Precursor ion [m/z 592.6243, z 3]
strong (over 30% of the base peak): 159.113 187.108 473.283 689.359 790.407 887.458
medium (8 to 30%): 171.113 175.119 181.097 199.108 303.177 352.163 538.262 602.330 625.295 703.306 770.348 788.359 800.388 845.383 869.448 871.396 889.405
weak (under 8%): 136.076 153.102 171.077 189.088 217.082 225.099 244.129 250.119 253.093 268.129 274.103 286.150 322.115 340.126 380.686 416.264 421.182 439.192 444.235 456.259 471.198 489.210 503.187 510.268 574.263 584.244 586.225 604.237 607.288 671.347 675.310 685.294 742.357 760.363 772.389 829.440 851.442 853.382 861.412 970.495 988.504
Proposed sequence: SVVDHSYTPTSEGLQR
Match probability: 99%
Other contenders: none
Precursor mass error: +1.4 ppm
Explained intensity: 87%
Bond coverage: 12 of 15
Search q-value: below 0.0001
Organism: Leishmania tarentolae
Observed mass: 1774.851 Da
Peaks accounted for:
136.076 → immonium Y
159.113 → a2
171.077 → int TS-H2O
171.113 → int GL
175.119 → y1
181.097 → int TP-H2O
187.108 → b2
189.088 → int TS
199.108 → int TP
217.082 → int SE
225.099 → int HS
253.093 → int DH
274.103 → int SEG
286.150 → y2-NH3
303.177 → y2
322.115 → int DHS-H2O
340.126 → int DHS
352.163 → int VDH
416.264 → y3
439.192 → int VDHS
444.235 → y8^2+
456.259 → y4-NH3
473.283 → y4
489.210 → int HSYT
503.187 → int DHSY
510.268 → a5
538.262 → b5
602.330 → y5
607.288 → b6-H2O
625.295 → b6
671.347 → y6-H2O
689.359 → y6
760.363 → a7
770.348 → b7-H2O
772.389 → y7-H2O
788.359 → b7
790.407 → y7
861.412 → a8
869.448 → y8-H2O
871.396 → b8-H2O
887.458 → y8
889.405 → b8
970.495 → y9-H2O
988.504 → y9

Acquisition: Species listed for the study: Leishmania tarentolae and Trypanosoma cruzi cruzi. The protein sample was treated with trypsin for digestion. Fragment spectra were generated by HCD and measured on Q Exactive.